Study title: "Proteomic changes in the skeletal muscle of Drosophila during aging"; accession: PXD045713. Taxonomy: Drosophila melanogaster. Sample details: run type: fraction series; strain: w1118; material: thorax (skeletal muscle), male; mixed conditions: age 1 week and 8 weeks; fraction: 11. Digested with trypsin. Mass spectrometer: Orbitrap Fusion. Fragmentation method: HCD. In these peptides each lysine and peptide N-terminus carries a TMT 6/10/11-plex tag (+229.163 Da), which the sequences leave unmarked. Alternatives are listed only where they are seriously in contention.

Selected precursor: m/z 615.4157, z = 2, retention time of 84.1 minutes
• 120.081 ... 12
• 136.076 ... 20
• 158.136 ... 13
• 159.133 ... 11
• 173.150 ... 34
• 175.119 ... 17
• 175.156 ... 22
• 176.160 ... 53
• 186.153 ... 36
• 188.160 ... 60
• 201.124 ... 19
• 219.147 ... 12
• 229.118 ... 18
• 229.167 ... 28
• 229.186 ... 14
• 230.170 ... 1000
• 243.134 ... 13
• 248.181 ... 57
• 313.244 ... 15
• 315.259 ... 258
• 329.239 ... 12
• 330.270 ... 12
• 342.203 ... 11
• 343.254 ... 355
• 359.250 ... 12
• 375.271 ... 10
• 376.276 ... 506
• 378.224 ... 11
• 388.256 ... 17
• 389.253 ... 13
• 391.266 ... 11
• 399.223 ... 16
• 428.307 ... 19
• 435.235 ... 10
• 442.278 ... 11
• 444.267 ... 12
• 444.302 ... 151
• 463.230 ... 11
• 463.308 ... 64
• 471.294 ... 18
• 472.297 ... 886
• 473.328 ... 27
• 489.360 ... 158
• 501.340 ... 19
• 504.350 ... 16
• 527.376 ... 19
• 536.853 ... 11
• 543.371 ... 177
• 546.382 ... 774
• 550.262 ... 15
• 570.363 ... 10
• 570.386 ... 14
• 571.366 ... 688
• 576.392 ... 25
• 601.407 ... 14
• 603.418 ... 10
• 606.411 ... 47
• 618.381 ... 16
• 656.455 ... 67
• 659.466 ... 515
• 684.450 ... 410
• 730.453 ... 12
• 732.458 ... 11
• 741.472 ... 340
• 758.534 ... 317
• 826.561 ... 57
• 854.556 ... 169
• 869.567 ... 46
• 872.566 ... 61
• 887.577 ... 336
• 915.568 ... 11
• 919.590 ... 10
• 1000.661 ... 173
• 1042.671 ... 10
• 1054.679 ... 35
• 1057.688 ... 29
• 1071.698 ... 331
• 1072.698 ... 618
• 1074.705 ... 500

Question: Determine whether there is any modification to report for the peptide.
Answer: None.

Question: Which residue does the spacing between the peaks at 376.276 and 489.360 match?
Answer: Between the peaks lies a gap of 113.084, matching leucine or isoleucine (L/I), for which the residue mass is 113.084.

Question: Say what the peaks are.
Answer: y1 (376.276) | y2 (489.360) | y3 (546.382) | y4 (659.466) | y5 (758.534) | y6 (887.577) | b1 (343.254) | b2 (472.297) | b3 (571.366) | b4 (684.450) | b5 (741.472) | b6 (854.556) | y1-NH3 (359.250) | y6-H2O (869.567) | a1 (315.259) | a2 (444.302) | a3 (543.371) | a4 (656.455) | a6 (826.561) | precursor-H2O(2+) (606.411) | EV-CO internal (201.124) | EV internal (229.118) | EVI internal (342.203) | EVIG internal (399.223) | intact tag (230.170)

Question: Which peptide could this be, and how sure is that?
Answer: LEVIGLK, confident, 99%

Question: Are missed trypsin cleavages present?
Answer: Zero missed sites.

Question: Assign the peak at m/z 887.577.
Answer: m/z 887.577 corresponds to y6, i.e. the last 6 residues (EVIGLK), charge 1+.

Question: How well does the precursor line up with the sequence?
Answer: The mass error is +0.6 ppm, as the calculated m/z is 615.4153.

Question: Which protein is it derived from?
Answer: GH05617p (Dmel\CG5783, Q9VJ98), residues 5 to 11.